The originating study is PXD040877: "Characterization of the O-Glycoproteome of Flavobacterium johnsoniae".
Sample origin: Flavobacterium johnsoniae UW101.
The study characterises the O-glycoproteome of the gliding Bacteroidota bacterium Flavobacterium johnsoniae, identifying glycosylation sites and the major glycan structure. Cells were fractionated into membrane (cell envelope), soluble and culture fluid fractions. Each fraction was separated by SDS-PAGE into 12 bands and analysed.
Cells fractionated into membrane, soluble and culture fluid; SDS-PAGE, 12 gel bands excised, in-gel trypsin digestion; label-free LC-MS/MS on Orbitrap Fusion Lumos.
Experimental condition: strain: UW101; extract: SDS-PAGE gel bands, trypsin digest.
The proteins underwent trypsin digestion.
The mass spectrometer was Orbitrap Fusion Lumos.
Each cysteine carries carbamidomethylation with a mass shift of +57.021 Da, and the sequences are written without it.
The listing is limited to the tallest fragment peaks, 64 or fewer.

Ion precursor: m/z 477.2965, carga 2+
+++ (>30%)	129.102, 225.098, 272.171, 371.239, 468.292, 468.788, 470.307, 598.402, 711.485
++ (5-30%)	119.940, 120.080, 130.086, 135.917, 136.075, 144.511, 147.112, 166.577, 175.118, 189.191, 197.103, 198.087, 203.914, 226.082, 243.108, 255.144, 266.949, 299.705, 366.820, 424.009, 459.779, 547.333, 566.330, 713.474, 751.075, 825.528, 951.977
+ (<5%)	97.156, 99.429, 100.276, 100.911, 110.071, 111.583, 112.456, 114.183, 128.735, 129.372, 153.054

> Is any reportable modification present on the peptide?
None.

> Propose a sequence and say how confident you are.
#1 QNLKVVPR | 0.99

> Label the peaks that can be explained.
y1: 175.12
b2-H2O: 225.10
b2-NH3: 226.08
b2: 243.11
y2-NH3: 255.14
y2: 272.17
y5^2: 299.71
y3: 371.24
precursor-H2O^2: 468.29
precursor-NH3^2: 468.79
y4: 470.31
b5-NH3: 566.33
y5: 598.40
y6: 711.49
y7: 825.53